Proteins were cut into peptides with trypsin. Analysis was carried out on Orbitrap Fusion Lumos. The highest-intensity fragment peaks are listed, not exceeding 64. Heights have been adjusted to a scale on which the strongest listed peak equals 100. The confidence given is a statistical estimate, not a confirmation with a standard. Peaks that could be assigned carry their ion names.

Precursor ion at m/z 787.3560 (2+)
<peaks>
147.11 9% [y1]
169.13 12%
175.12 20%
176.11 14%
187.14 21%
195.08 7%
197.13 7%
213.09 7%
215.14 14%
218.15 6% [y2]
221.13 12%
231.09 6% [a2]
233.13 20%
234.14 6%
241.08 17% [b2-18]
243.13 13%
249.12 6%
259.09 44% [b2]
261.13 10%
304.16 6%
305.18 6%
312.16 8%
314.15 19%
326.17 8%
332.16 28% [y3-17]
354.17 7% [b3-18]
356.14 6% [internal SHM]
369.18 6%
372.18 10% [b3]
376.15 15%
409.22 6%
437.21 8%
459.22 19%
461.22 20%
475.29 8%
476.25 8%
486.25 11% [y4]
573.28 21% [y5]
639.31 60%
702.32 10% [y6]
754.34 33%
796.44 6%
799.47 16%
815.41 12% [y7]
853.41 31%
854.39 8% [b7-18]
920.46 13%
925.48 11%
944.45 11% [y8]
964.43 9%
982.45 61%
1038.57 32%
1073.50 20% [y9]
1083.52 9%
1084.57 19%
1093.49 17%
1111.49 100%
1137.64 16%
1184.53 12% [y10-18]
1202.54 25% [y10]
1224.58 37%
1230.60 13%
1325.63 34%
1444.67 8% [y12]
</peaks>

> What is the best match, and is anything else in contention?
EEIEEEIESHMAK (prob. 0.99)
Likely interfering peptide: M[+15.9949]IDIGNNPVQGIASK, charge 2, m/z 786.91; its peaks: 234.14 = y2 | 261.13 = b2 | 305.18 = y3 | 376.15 = b3 | 475.29 = y5 | 799.47 = y8